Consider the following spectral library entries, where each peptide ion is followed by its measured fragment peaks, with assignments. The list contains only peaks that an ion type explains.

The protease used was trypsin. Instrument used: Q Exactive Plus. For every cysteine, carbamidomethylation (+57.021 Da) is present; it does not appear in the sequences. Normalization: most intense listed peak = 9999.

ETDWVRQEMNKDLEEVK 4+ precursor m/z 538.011
159.091 | 9999 "imm. W"
201.122 | 1694 "DL-CO internal"
203.101 | 478 "a2+"
213.086 | 1219 "b2-H2O+"
215.138 | 342 "LE-CO internal"
228.170 | 825 "y2-H2O+"
229.118 | 1007 "DL internal"
241.081 | 383 "EE-H2O internal"
243.133 | 849 "LE internal"
246.180 | 4990 "y2+"
259.091 | 1220 "EE internal"
274.118 | 2536 "DW-CO internal"
302.112 | 1737 "DW internal"
357.211 | 1028 "y3-H2O+"
358.161 | 1024 "DLE internal"
372.175 | 350 "LEE internal"
375.223 | 472 "y3+"
414.207 | 1142 "RQE internal"
442.253 | 345 "WVR internal"
486.256 | 644 "y4-H2O+"
487.205 | 2290 "DLEE internal"
504.262 | 1411 "y4+"
513.275 | 1510 "VRQE internal"
514.191 | 1411 "b4-H2O+"
539.947 | 330 "y13+++"
545.250 | 437 "RQEM internal"
557.279 | 415 "DWVR internal"
617.348 | 2751 "y5+"
640.315 | 337 "y15+++"
732.376 | 4758 "y6+"
769.360 | 425 "b6-H2O+"
814.382 | 1143 "b13-H2O++"
860.465 | 1356 "y7+"
974.519 | 941 "y8+"
Match confidence: 0.99

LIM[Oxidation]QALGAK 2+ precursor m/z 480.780
84.045 | 807 "imm. Q-NH3"
84.081 | 1034 "imm. K-NH3"
86.097 | 9999 "imm. L/I"
101.071 | 296 "imm. Q"
129.066 | 163 "GA internal"
129.102 | 1313 "y1-H2O+"
130.086 | 507 "y1-NH3+"
147.113 | 976 "y1+"
199.180 | 4209 "a2+"
201.123 | 452 "y2-NH3+"
218.149 | 544 "y2+"
227.176 | 682 "b2+"
275.171 | 757 "y3+"
276.102 | 591 "M[Oxidation]Q internal"
347.138 | 382 "M[Oxidation]QA internal"
374.210 | 163 "b3+"
388.255 | 769 "y4+"
459.293 | 832 "y5+"
460.224 | 200 "IM[Oxidation]QA internal"
570.324 | 571 "y6-NH3+"
587.350 | 868 "y6+"
670.387 | 2475 "y7-CH4SO+"
734.384 | 2468 "y7+"
847.468 | 340 "y8+"
Match confidence: 0.99

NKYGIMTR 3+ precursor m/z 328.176
74.061 | 189 "imm. T"
84.081 | 2937 "imm. K-NH3"
86.097 | 9999 "imm. L/I"
87.055 | 848 "a1+"
104.053 | 3071 "imm. M"
112.087 | 252 "imm. R-NH3"
136.075 | 1659 "imm. Y"
158.092 | 633 "y1-NH3+"
175.119 | 3361 "y1+"
193.097 | 187 "YG-CO internal"
221.092 | 250 "YG internal"
226.118 | 496 "b2-NH3+"
243.145 | 223 "b2+"
258.154 | 266 "y2-H2O+"
259.140 | 894 "y2-NH3+"
276.166 | 4694 "y2+"
302.150 | 503 "GIM internal"
388.197 | 268 "b3-H2O+"
389.197 | 1039 "y3-H2O+"
390.180 | 296 "y3-NH3+"
407.206 | 8163 "y3+"
446.201 | 835 "b4-NH3+"
462.271 | 180 "KYGI internal"
463.230 | 2173 "b4+"
520.289 | 205 "y4+"
576.310 | 276 "b5+"
577.311 | 1153 "y5+"
740.374 | 229 "y6+"
Match confidence: 0.99

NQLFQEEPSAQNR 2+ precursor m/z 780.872
226.081 | 2776 "b2-NH3+"
243.109 | 9999 "b2+"
339.165 | 882 "b3-NH3+"
356.192 | 5673 "b3+"
672.341 | 8822 "y6+"
801.380 | 1848 "y7+"
930.428 | 3598 "y8+"
1058.481 | 5624 "y9+"
1205.548 | 8842 "y10+"
1318.641 | 3676 "y11+"
Match confidence: 0.99

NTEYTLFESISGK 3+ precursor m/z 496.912
120.081 | 9999 "imm. F"
129.102 | 2270 "y1-H2O+"
130.087 | 767 "y1-NH3+"
136.075 | 1771 "imm. Y"
147.113 | 2324 "y1+"
198.087 | 497 "b2-H2O+"
204.134 | 408 "y2+"
215.138 | 604 "TL internal"
216.097 | 776 "b2+"
291.166 | 2390 "y3+"
404.246 | 474 "y4+"
491.284 | 1515 "y5+"
602.320 | 642 "y6-H2O+"
620.321 | 1892 "y6+"
767.388 | 1639 "y7+"
Match confidence: 0.99